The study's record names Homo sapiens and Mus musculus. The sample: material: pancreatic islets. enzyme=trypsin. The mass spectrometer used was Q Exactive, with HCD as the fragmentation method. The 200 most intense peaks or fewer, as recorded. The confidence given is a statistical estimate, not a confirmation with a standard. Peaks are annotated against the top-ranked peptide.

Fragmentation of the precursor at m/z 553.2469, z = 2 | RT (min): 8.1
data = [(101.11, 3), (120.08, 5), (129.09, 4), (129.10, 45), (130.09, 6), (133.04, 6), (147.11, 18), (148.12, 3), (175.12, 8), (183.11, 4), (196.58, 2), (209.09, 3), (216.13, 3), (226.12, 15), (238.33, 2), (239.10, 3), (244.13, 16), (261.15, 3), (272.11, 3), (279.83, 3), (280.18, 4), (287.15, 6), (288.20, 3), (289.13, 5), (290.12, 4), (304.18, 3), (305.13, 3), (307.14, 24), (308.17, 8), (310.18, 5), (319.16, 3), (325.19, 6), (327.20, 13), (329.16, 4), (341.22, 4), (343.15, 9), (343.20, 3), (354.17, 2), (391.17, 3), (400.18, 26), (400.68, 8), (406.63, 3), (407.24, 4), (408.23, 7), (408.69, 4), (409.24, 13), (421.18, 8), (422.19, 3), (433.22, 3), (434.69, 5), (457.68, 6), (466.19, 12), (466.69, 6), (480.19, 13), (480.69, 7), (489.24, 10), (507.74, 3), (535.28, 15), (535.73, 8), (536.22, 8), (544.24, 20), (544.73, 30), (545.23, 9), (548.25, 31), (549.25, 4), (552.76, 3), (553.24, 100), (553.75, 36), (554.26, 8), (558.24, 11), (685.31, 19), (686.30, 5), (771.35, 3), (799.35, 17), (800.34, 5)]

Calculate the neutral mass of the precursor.
From (m/z − 1.00728) × 2 we get 1104.479 Da.

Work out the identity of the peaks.
- 147.11: y_1
- 307.14: y_2
- 421.18: y_3
- 558.24: y_4
- 304.18: b_2
- 433.22: b_3
- 548.25: b_4
- 685.31: b_5
- 343.15: b_5^2
- 799.35: b_6
- 400.18: b_6^2
- 480.19: b_7^2
- 129.10: y_1-H2O
- 130.09: y_1-NH3
- 289.13: y_2-H2O
- 290.12: y_2-NH3
- 287.15: b_2-NH3
- 391.17: b_6-H2O^2
- 544.24: prec-H2O^2
- 544.73: prec-NH3^2
- 101.11: imm. K
- 120.08: imm. F
- 133.04: imm. C(cam)
- 148.12: y_1 isotope
- 422.19: y_3 isotope
- 545.23: prec-NH3^2 isotope
- 549.25: b_4 isotope
- 686.30: b_5 isotope

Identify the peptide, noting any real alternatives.
FREDHNC[Carbamidomethyl]K, confident, 99%

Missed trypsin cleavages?
Uncut after R2; total 1.

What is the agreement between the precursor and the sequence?
The mass error is +2.0 ppm, as the calculated m/z is 553.2458.

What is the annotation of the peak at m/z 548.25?
It is b_4 at m/z 548.25: the first 4 residues (FRED), charge 1+.